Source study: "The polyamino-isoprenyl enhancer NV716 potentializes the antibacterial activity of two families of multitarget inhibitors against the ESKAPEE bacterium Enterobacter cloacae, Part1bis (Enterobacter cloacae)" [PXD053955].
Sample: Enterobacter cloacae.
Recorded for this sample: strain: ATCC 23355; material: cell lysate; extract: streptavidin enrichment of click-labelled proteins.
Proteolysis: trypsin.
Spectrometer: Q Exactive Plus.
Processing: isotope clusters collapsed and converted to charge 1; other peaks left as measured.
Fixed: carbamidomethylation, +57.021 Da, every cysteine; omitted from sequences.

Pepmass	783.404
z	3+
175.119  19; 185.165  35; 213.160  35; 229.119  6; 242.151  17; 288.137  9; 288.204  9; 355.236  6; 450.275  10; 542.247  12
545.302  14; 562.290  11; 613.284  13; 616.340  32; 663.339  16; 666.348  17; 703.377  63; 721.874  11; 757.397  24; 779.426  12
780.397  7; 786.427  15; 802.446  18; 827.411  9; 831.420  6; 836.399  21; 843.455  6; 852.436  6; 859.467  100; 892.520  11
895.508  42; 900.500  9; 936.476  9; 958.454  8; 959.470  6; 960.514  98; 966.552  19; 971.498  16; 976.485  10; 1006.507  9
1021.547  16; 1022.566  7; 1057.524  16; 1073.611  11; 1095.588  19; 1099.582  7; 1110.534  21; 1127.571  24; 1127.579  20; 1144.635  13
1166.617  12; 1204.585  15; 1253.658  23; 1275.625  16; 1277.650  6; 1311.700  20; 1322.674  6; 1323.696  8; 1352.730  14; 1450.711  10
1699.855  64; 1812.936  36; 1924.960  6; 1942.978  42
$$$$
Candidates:
1. IVEGYTPESVEAITGVSAQEIR (secure, 99%)
PTMs: none
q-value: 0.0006
Neutral mass: 2347.190 Da
Residues whose order the peaks leave open: I1-V2, E3-Y5, P7-E11, Q19-E20
Annotated peaks:
175.12 y1
185.17 a2
213.16 b2
229.12 VE internal
288.20 y2
542.25 PESVE internal
545.30 y4
562.29 b5
613.28 PESVEA internal
616.34 y5
663.34 b6
703.38 y6
721.87 y14-NH3++
802.45 y7
859.47 y8
958.45 b9-H2O
960.51 y9
1057.52 b10-H2O
1073.61 y10
1144.64 y11
1204.59 b11
1275.63 b12